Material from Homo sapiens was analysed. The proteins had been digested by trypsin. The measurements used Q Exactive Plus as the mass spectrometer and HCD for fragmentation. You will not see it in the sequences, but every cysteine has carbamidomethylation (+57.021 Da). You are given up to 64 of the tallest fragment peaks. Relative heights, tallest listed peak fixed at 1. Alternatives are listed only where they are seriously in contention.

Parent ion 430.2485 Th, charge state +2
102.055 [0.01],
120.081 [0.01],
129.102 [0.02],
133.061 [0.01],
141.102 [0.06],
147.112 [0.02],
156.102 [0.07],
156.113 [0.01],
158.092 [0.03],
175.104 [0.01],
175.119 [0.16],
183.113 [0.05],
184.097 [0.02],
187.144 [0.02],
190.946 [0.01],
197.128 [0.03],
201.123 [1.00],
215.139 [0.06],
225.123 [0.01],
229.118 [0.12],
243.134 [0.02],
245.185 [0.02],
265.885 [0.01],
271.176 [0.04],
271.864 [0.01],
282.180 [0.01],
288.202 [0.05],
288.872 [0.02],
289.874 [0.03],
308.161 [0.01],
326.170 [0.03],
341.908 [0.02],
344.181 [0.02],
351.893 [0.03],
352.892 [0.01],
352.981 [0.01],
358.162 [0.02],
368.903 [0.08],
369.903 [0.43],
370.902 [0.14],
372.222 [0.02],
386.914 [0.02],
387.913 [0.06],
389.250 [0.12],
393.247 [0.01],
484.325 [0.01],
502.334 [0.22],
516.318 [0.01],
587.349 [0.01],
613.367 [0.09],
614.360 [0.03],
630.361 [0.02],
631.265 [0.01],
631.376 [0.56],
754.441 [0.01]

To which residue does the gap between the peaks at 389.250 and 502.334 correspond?
Difference 113.084, in line with leucine or isoleucine (L/I) (residue mass 113.084).

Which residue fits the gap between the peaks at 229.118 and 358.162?
It works out to 129.044, which fits glutamate (E) (residue mass 129.043).

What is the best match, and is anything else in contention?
{"DIELTLR": 0.98}

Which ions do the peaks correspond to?
immonium E	102.055
y1-17	158.092
y1	175.119
int LT-28	187.144
int LT-18	197.128
a2	201.123
int LT	215.139
int IE-18	225.123
b2	229.118
int IE	243.134
y2-17	271.176
y2	288.202
int ELT-18	326.170
int ELT	344.181
b3	358.162
y3-17	372.222
y3	389.250
y4-18	484.325
y4	502.334
y5-18	613.367
y5	631.376

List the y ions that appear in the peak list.
y1, y2, y3, y4 and y5.

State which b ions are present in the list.
b2 and b3.

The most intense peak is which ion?
The annotation at m/z 201.123 is a2, which stands for the first 2 residues (DI), charge 1+, minus CO.